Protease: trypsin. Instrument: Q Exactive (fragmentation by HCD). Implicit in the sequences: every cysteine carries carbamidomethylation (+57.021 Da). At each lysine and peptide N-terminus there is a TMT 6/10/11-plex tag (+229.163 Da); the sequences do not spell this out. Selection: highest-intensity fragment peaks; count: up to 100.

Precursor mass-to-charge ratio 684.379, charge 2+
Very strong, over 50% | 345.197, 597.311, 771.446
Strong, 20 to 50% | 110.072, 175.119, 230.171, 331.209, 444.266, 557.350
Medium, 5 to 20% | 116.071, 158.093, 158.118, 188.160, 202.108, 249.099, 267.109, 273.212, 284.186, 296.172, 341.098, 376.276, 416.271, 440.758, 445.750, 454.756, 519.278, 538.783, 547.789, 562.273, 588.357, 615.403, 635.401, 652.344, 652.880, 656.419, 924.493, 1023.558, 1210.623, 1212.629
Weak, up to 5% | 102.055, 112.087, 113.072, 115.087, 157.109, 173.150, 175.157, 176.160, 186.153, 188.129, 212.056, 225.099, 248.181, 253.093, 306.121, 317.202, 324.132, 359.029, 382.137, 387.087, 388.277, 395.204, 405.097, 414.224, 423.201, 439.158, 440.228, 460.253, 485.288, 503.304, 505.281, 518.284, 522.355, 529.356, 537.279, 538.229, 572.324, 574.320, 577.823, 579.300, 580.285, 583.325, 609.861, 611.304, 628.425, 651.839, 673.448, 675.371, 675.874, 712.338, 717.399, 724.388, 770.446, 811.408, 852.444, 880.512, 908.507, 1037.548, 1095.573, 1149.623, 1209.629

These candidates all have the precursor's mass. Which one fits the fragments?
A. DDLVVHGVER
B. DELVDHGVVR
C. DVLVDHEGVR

Candidate C: DVLVDHEGVR. Matched ions (b and y): 8 for A, 5 for B and 18 for C.

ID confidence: 0.99
Fragment annotation: 597.311 (y5), 345.197 (b1), 771.446 (b5), 331.209 (y3), 230.171 (intact tag), 175.119 (y1), 110.072 (imm(H)), 557.350 (b3), 444.266 (b2), 416.271 (a2), 656.419 (b4), 454.756 (b6^2), 267.109 (int HE), 158.093 (y1-NH3), 1023.558 (y9), 547.789 (b8^2), 519.278 (b7^2), 924.493 (y8), 249.099 (int HE-H2O), 445.750 (b6-H2O^2), 538.783 (b8-H2O^2), 675.874 (precursor-H2O^2+i), 529.356 (a3), 317.202 (a1), 253.093 (int DH), 423.201 (int HEGV), 908.507 (b6), 580.285 (y5-NH3), 712.338 (y6), 112.087 (imm(R-NH3)), 628.425 (a4), 811.408 (y7), 675.371 (precursor-H2O^2), 102.055 (imm(E)), 306.121 (int HEG-H2O), 460.253 (y4), 225.099 (int DH-CO), 324.132 (int HEG), 1037.548 (b7), 439.158 (int DHEG), 880.512 (a6), 579.300 (y5-H2O), 382.137 (int DHE), 157.109 (y1-H2O)